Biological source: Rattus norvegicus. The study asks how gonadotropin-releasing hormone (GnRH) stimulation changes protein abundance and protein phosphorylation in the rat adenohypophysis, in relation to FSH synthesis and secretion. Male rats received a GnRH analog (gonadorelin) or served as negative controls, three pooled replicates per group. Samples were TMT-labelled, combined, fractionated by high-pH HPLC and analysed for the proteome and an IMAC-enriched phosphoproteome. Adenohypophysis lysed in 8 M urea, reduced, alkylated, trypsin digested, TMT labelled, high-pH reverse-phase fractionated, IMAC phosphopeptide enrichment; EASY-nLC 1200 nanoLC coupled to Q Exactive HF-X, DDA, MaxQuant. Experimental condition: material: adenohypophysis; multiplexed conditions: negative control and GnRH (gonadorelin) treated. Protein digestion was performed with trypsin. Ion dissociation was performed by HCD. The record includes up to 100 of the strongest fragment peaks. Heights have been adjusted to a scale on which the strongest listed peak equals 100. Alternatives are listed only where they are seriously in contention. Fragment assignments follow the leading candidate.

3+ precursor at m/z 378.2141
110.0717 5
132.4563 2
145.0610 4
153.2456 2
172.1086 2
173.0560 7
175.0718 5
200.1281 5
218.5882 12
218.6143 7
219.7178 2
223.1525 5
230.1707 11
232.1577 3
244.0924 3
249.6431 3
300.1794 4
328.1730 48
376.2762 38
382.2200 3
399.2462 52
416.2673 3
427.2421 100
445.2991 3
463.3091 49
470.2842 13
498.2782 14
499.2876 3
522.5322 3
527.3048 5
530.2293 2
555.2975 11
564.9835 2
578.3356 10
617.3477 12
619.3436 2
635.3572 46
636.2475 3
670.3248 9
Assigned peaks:
int GD-CO 145.0610
int GD 173.0560
y2-H2O(2+) 223.1525
tag ion 230.1707
y2(2+) 232.1577
int AGD 244.0924
b5(2+) 249.6431
a3 300.1794
b3 328.1730
y1 376.2762
a4 399.2462
b4 427.2421
y2-H2O 445.2991
y2 463.3091
a5 470.2842
b5 498.2782
a6 527.3048
b6 555.2975
y3 578.3356
y4-H2O 617.3477
y4 635.3572
b7 670.3248
Peptide call: RGNVAGDSK(tmt) 99%
PTMs: a TMT 6/10/11-plex tag on K9
Formula: C43[13C]4H82N15[15N]O16
Precursor mass error: +0.5 ppm
Bond coverage: 6 of 8
Neutral mass: 1131.620 Da